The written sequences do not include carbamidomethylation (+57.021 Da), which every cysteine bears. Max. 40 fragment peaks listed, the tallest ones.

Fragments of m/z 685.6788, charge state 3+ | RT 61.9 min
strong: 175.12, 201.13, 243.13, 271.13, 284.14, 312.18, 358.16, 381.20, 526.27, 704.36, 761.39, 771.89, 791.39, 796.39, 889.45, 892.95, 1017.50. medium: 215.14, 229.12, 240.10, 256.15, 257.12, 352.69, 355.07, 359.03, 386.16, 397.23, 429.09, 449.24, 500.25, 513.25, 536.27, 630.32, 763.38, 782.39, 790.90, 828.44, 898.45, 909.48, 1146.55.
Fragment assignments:
175.12: y1
243.13: a2
256.15: internal PW-CO
271.13: b2
284.14: internal PW
312.18: y2
352.69: y6++
381.20: y7++
397.23: internal LPW
449.24: y3
500.25: y9-H2O++
513.25: b4
526.27: internal ELPW
536.27: y4
630.32: y11++
704.36: y6
761.39: y7
763.38: y13-NH3++
771.89: y13++
782.39: internal PWLEQQ
796.39: b6
828.44: y14++
889.45: y8
892.95: y15++
909.48: b7
1017.50: y9
1146.55: y10
First choice: [+42.0106]-DLELPWLEQQGPASHHR 0.99
Formula: C91H135N27O28
Bonds covered: 13 of 16
Neutral mass: 2054.015 Da
Residues the ladder does not order: D1-L2, P5-W6, P12-A13

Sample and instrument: organism=Homo sapiens. Proteins were proteolysed with trypsin. Fragmentation | HCD.